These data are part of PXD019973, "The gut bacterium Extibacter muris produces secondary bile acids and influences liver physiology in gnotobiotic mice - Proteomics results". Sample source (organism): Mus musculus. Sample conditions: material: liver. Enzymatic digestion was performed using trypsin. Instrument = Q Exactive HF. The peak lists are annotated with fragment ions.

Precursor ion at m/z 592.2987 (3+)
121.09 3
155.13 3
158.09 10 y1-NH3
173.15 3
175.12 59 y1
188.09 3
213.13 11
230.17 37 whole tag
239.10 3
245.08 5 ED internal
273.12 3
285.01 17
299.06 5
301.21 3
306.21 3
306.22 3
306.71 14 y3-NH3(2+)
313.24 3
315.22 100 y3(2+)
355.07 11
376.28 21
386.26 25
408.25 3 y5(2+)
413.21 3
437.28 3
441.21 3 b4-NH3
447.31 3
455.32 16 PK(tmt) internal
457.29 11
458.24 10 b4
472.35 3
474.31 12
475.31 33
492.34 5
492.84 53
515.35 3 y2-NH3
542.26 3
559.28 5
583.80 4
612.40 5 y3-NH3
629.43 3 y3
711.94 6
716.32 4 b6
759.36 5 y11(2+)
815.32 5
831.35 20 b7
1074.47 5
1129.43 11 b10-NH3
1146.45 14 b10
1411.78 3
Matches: {"RTAEEEDEADPK(tmt)R": "secure, 99%"}
PTMs: a TMT 6/10/11-plex tag on K12 | Calculated monoisotopic mass: 1773.8696 Da | Precursor error: +2.6 ppm | Matched intensity: 54% | Backbone bonds with an ion: 7 of 12 | Residues the ladder does not order: R1-T2, A3-E4, A9-D10, P11-K12